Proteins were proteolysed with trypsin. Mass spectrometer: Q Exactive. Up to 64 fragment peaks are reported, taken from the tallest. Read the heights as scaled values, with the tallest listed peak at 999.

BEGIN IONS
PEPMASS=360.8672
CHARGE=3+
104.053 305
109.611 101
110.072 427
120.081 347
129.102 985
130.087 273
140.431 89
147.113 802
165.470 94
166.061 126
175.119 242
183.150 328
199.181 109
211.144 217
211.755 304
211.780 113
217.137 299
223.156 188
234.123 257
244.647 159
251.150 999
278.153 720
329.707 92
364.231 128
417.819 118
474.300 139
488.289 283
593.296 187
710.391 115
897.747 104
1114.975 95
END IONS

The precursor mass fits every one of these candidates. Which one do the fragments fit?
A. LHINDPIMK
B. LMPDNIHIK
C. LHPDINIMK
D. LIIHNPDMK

A, peptide LHINDPIMK.

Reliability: high
Fragment annotation: 104.053 [imm M]; 110.072 [imm H]; 129.102 [y1-H2O+]; 130.087 [y1-NH3+]; 147.113 [y1+]; 183.150 [internal PI-CO]; 211.144 [internal PI]; 223.156 [a2+]; 244.647 [y4++]; 251.150 [b2+]; 278.153 [y2+]; 364.231 [b3+]; 488.289 [y4+]; 593.296 [b5+]